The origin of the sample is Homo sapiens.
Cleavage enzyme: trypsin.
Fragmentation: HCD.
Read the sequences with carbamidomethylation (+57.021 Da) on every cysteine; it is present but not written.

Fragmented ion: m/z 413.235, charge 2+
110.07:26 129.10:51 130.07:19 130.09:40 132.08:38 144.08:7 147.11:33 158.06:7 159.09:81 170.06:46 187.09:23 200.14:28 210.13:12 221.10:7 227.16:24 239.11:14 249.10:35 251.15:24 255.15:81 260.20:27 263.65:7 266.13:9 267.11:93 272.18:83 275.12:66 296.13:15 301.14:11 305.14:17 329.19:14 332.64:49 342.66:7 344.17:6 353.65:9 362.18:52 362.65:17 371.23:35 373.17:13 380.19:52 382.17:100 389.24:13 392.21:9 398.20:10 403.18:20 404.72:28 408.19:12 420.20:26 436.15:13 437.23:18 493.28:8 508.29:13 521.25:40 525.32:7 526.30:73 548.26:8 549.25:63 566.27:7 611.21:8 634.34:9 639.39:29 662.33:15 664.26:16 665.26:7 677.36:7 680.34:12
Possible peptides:
1. WIHQ(deam)LK [0.99]
Molecular formula: C40H60N10O9 | Theoretical neutral mass: 824.4545 Da | Bonds covered: 5 of 5
Ion assignments: y1 (147.11) | y2 (260.20) | y3 (389.24) | y4 (526.30) | y4 2+ (263.65) | y5 (639.39) | b3 (437.23) | b4 (566.27) | y1-H2O (129.10) | y1-NH3 (130.09) | y3-H2O (371.23) | y4-H2O (508.29) | b4-H2O (548.26) | b4-NH3 (549.25) | b5-NH3 (662.33) | a2 (272.18) | parent-NH3 2+ (404.72) | int(IHQ(deam)) (380.19) | int(IHQ(deam)L) (493.28) | H immonium (110.07) | W immonium (159.09)